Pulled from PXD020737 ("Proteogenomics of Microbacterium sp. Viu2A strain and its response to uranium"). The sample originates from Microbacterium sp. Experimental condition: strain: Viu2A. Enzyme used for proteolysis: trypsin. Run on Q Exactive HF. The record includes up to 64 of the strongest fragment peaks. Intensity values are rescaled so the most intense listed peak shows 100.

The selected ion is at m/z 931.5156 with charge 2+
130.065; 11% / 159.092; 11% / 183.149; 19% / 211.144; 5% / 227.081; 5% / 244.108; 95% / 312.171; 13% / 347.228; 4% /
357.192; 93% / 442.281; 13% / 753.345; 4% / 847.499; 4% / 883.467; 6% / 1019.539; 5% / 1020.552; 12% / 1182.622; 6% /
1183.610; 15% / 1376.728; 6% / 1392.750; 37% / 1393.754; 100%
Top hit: WGLIPLYNGPQIYTVK
ID confidence: 90%
Mods: none
Calculated mass: 1861.0138 Da
Explained intensity: 58%
Bonds covered: 5 of 15
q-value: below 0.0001
Observed mass: 1861.017 Da
Assigned peaks:
130.065; 11% unassigned / 159.092; 11% immonium W / 183.149; 19% internal IP-CO / 211.144; 5% internal IP / 227.081; 5% unassigned / 244.108; 95% b2 / 312.171; 13% unassigned / 347.228; 4% y3 /
357.192; 93% b3 / 442.281; 13% unassigned / 753.345; 4% unassigned / 847.499; 4% unassigned / 883.467; 6% unassigned / 1019.539; 5% unassigned / 1020.552; 12% unassigned / 1182.622; 6% y10 /
1183.610; 15% unassigned / 1376.728; 6% unassigned / 1392.750; 37% y12 / 1393.754; 100% unassigned